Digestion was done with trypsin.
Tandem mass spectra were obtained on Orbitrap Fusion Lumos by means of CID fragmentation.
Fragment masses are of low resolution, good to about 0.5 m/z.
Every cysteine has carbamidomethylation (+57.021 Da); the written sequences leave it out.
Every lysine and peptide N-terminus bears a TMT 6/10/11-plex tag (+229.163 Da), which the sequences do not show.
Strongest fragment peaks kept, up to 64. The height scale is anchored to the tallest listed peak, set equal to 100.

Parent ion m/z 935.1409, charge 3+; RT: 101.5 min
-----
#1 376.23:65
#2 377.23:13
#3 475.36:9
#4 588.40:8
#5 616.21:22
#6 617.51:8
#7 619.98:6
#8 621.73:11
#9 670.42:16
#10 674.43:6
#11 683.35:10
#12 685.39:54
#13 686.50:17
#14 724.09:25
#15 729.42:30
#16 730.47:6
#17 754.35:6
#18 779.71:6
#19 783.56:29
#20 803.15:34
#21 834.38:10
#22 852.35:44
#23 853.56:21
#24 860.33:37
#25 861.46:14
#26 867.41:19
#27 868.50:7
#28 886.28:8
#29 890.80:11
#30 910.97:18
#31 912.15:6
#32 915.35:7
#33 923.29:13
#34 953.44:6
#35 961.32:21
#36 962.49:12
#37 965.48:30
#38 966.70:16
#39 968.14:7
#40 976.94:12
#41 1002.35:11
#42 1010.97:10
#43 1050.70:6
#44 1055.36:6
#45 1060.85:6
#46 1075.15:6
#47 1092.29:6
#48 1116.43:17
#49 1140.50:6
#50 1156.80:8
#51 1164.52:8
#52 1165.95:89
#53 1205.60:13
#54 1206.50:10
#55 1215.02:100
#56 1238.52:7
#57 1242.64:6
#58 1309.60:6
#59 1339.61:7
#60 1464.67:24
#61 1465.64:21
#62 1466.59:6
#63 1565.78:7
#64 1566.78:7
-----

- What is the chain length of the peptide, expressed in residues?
  It contains 22 residues.

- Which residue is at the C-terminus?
  K (lysine).

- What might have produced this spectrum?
  TDAVLMTSDDSVTGSELS[Phospho]PLVK (99%)

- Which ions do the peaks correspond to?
  376.23 is y(1)+; 377.23 is y(1)+ isotope; 475.36 is y(2)+; 588.40 is y(3)+; 616.21 is b(4)+; 619.98 is y(9)++; 670.42 is y(10)++; 674.43 is b(11)-H2O++; 683.35 is b(11)++; 685.39 is y(4)+; 686.50 is y(4)+ isotope; 729.42 is b(5)+; 730.47 is b(5)+ isotope; 783.56 is b(13)++; 803.15 is b(14)-H2O++; 834.38 is y(5)-H2O+; 852.35 is y(5)+; 860.33 is b(6)+; 861.46 is b(6)+ isotope; 867.41 is y(6)-H3PO4+; 868.50 is y(6)-H3PO4+ isotope; 910.97 is b(16)-H2O++; 961.32 is b(7)+; 962.49 is b(7)+ isotope; 965.48 is y(6)+; 976.94 is b(17)++; 1010.97 is b(18)-H3PO4++; 1116.43 is b(20)-H3PO4++; 1140.50 is y(9)-H3PO4+; 1164.52 is y(8)-NH3+; 1165.95 is b(21)-H3PO4++; 1205.60 is b(21)-H2O++; 1215.02 is b(21)++; 1238.52 is y(9)+; 1339.61 is y(10)+; 1464.67 is b(12)+; 1465.64 is b(12)+ isotope; 1565.78 is b(13)+; 1566.78 is b(13)+ isotope

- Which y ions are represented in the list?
  y1, y2, y3, y4, y5, y6, y9 and y10.

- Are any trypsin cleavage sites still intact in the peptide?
  No, none.

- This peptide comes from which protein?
  Histone-lysine N-methyltransferase SETD2 (SETD2, Q9BYW2), residues 691 to 712.

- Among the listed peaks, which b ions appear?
  b4, b5, b6, b7, b11, b12, b13, b17 and b21.